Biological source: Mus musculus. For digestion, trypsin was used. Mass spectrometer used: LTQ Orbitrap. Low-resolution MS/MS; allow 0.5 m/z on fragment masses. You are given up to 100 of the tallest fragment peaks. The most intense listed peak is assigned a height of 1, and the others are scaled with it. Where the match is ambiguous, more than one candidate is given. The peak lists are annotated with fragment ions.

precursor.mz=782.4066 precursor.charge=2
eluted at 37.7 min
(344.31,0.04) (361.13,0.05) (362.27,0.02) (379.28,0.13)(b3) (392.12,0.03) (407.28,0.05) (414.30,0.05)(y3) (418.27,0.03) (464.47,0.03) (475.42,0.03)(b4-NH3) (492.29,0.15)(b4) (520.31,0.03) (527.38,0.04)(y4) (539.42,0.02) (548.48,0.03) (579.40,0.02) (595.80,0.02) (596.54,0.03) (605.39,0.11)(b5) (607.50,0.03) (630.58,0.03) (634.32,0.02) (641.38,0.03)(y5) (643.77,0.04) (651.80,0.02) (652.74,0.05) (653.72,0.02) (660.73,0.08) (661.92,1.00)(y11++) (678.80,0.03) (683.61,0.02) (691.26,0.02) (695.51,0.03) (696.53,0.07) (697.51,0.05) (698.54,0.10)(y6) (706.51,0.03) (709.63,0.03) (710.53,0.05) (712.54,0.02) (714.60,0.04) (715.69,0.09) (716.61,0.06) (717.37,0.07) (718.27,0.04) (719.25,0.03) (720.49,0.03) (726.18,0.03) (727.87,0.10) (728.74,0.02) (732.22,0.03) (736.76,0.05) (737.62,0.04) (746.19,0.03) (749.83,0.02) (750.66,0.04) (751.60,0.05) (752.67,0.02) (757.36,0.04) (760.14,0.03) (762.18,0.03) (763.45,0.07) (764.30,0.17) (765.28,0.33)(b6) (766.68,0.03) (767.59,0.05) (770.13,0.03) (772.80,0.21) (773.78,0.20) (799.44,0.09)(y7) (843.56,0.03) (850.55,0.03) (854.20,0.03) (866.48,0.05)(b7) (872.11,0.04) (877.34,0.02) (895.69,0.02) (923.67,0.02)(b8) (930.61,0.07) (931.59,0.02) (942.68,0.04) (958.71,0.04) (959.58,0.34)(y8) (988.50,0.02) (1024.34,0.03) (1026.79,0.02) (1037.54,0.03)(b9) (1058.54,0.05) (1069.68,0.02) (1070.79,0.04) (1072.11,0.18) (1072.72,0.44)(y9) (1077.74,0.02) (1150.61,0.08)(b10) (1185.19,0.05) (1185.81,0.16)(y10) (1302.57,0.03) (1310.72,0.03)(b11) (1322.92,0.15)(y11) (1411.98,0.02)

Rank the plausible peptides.
IQHILC[Carbamidomethyl]TGNLC[Carbamidomethyl]TK[Label:13C(6)]
P(correct): 99%
Other contenders: -

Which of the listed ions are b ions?
b3, b4, b5, b6, b7, b8, b9, b10 and b11.

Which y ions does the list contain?
y3, y4, y5, y6, y7, y8, y9, y10 and y11.